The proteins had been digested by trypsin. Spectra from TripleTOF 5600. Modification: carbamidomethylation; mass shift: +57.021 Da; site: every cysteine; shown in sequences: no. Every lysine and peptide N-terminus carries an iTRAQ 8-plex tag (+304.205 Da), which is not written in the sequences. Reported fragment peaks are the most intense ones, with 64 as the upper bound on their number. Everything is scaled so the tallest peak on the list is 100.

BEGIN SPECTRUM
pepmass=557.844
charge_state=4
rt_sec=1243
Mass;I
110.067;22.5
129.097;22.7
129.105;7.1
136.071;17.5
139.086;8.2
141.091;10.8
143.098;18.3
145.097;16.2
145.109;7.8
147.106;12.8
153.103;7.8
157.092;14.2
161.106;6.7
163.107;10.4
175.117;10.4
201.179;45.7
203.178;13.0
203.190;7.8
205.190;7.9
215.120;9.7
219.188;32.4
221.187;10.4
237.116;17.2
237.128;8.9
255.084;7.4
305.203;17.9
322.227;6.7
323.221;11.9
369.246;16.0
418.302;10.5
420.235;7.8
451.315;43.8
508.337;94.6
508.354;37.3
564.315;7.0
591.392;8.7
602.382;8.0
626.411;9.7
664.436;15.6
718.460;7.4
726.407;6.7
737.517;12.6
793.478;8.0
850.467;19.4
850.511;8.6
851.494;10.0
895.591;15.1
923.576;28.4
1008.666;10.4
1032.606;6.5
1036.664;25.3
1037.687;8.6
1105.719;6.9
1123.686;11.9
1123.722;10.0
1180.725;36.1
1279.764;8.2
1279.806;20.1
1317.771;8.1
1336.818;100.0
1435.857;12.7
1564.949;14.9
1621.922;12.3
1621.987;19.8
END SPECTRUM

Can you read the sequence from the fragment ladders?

The precursor ion at m/z 557.844 carries charge 4+, so its neutral mass is 2227.347 Da.

Here is the y series, read from the C-terminus and starting from water plus a proton (19.018):
y1 451.315: +432.297 = K(+304.21)
y2 508.337: +57.022 = G
y ion 664.436: +156.099 = a gap, perhaps R, or G + V
y ion 793.478: +129.042 = E
From the end of the y ladder to the whole peptide (MH+): 1434.88 = a gap, not read here

Here is the b series, read from the N-terminus and starting from a proton (1.007):
b1 737.517: +736.510 = K(+304.21) with the terminal +304.21
b2 923.576: +186.059 = W
b3 1036.664: +113.088 = L/I
b5 1180.725: +144.061 = a gap, perhaps G + S
b6 1279.806: +99.081 = V
b7 1336.818: +57.012 = G
b9 1564.949: +228.131 = a gap, perhaps D + L/I, or E + V

The complement of y 793.478 lies 99.07 from b 1336.818: V

These steps get as far as KWL[144.061 Da]VGVE[156.099 Da]GK, leaving the gaps open. L = Leu or Ile.

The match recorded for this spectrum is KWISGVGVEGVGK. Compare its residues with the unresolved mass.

144.061 Da is SG, whose residues add up to 144.053.
156.099 Da is GV, whose residues add up to 156.090.
Its calculated mass is 2227.346 Da, and the precursor gives 2227.347.

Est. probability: 0.99
Assignments:
451.315: y1
508.337: y2
664.436: y4
718.460: b8++
737.517: b1
793.478: y5
895.591: a2
923.576: b2
1008.666: a3
1036.664: b3
1105.719: b4-H2O
1123.722: b4
1180.725: b5
1279.806: b6
1336.818: b7
1564.949: b9
1621.922: b10